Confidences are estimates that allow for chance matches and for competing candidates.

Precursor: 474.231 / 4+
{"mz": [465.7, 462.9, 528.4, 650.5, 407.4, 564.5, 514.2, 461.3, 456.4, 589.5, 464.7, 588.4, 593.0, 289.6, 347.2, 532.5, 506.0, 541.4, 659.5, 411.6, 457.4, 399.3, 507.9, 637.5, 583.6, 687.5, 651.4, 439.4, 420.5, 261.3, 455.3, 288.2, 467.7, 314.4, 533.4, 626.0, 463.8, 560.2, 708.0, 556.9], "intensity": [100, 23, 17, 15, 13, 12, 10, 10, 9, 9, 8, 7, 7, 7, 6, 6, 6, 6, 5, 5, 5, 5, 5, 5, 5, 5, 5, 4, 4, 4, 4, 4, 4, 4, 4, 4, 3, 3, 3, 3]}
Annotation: 399.3 y3, 514.2 y4, 407.4 y6^2, 528.4 y8^2, 593.0 y9^2, 650.5 y10^2, 708.0 y11^2, 589.5 y14^3, 461.3 b11^3, 462.9 y7-H2O^2
Sequence: KLHTDDELEWLDHSR
ID confidence: 99%
Modified residues: none; Cleavages seen: 8 of 14; Neutral mass: 1892.895 Da; Residues whose order the peaks leave open: L2-T4, L8-E9, W10-L11, H13-R15

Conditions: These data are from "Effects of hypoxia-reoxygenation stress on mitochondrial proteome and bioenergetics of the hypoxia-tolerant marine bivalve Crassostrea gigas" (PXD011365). organism=Magallana gigas. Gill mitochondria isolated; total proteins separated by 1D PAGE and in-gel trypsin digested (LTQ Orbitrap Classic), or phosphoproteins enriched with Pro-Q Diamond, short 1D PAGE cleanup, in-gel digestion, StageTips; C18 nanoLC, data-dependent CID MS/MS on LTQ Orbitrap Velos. The sample: material: gill mitochondria; extract: phosphoprotein-enriched mitochondrial proteins. The protease used was trypsin. Fragment masses are of low resolution, good to about 0.5 m/z.